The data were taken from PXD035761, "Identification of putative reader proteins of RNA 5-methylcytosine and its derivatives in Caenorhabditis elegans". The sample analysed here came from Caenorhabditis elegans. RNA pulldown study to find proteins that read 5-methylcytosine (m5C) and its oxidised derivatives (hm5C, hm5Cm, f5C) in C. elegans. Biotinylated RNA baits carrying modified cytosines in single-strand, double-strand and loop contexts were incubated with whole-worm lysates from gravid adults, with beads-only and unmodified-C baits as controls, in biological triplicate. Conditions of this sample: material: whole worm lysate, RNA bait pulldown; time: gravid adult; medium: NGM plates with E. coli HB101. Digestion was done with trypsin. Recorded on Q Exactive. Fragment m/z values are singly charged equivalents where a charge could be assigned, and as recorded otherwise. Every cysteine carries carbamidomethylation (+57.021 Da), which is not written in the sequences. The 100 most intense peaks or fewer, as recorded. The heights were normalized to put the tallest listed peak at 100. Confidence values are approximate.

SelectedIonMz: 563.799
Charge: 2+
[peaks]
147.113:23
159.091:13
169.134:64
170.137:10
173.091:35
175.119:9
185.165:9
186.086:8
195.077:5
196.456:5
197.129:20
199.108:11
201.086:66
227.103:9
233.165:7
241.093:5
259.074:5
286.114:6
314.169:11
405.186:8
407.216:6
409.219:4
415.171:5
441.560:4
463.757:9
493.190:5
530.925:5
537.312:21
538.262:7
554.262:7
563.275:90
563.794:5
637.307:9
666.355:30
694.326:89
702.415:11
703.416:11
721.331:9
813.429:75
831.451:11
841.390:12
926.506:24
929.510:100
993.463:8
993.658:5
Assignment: AEIFEAYRK
ID confidence: firm
Formula: C52H79N13O15
Theoretical neutral mass: 1125.5819 Da
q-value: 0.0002
Neutral mass: 1125.583 Da
Assigned peaks: 147.11 is y1, 173.09 is a2, 201.09 is b2, 314.17 is b3, 407.22 is y6++, 463.76 is y7++, 537.31 is y4, 563.79 is precursor++, 666.36 is y5, 813.43 is y6, 926.51 is y7